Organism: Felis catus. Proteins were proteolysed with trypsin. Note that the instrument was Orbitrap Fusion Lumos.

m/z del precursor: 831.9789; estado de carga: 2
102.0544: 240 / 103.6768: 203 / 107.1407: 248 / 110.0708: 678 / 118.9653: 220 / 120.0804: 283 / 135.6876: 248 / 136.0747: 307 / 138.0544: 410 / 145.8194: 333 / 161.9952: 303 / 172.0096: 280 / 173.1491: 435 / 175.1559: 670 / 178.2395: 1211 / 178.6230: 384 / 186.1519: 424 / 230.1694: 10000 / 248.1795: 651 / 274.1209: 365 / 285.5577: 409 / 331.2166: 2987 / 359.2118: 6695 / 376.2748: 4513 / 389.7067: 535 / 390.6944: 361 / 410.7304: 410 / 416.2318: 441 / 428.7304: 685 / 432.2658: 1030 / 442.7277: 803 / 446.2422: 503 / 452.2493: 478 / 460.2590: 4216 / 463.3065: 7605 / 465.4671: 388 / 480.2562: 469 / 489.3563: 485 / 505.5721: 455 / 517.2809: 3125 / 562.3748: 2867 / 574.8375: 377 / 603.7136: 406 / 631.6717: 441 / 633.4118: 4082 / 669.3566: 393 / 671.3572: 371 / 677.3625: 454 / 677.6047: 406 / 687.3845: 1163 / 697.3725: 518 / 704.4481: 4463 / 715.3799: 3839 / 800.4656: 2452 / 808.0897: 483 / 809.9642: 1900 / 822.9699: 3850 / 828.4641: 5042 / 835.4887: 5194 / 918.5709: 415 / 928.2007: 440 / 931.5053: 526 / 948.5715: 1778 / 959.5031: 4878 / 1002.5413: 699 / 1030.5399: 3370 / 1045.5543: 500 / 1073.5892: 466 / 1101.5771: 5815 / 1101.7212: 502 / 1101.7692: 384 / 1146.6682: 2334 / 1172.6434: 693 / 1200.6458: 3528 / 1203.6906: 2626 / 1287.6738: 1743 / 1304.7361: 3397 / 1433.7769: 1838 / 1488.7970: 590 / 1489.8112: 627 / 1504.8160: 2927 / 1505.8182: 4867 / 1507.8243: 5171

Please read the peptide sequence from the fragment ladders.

The neutral mass calculated from the precursor m/z 831.9789 and charge 2+ is 1661.943 Da.

y ions in order from the C-terminus, measured from water plus a proton (19.018):
y1 376.2748: +357.2570 = K(+229.16)
y2 463.3065: +87.0317 = S
y3 562.3748: +99.0683 = V
y4 633.4118: +71.0370 = A
y5 704.4481: +71.0363 = A
y6 835.4887: +131.0406 = M
y7 948.5715: +113.0828 = L/I
y9 1146.6682: +198.0967 = a gap, perhaps P + T
y10 1203.6906: +57.0224 = G
y11 1304.7361: +101.0455 = T
Step from the last y ion to MH+: 358.21 = E with the terminal +229.16

b series, read from the N-terminus, beginning at a proton (1.007):
b1 359.2118: +358.2045 = E with the terminal +229.16
b2 460.2590: +101.0472 = T
b3 517.2809: +57.0219 = G
b5 715.3799: +198.0990 = a gap, perhaps P + T
b6 828.4641: +113.0842 = L/I
b7 959.5031: +131.0390 = M
b8 1030.5399: +71.0368 = A
b9 1101.5771: +71.0372 = A
b10 1200.6458: +99.0687 = V
b11 1287.6738: +87.0280 = S
From the final b ion to the whole peptide (MH+ minus water): 357.27 = K(+229.16)

So far the sequence reads (+229.16)-ETG[198.0990 Da]LMAAVSK(+229.16), with masses in place of the unread parts. Read L as L or I.

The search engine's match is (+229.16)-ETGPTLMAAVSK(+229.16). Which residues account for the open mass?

Gap 198.0990 -> PT (198.100)
Whole peptide: calculated 1661.943 Da, measured 1661.943.

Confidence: 0.99
Explained peaks: 102.0544 -> Imm-E | 230.1694 -> whole tag | 274.1209 -> internal MAA | 331.2166 -> a1 | 359.2118 -> b1 | 376.2748 -> y1 | 432.2658 -> a2 | 460.2590 -> b2 | 463.3065 -> y2 | 517.2809 -> b3 | 562.3748 -> y3 | 633.4118 -> y4 | 687.3845 -> a5 | 697.3725 -> b5-H2O | 704.4481 -> y5 | 715.3799 -> b5 | 800.4656 -> a6 | 822.9699 -> prec-H2O^2+ | 828.4641 -> b6 | 835.4887 -> y6 | 931.5053 -> a7 | 948.5715 -> y7 | 959.5031 -> b7 | 1002.5413 -> a8 | 1030.5399 -> b8 | 1073.5892 -> a9 | 1101.5771 -> b9 | 1146.6682 -> y9 | 1172.6434 -> a10 | 1200.6458 -> b10 | 1203.6906 -> y10 | 1287.6738 -> b11 | 1304.7361 -> y11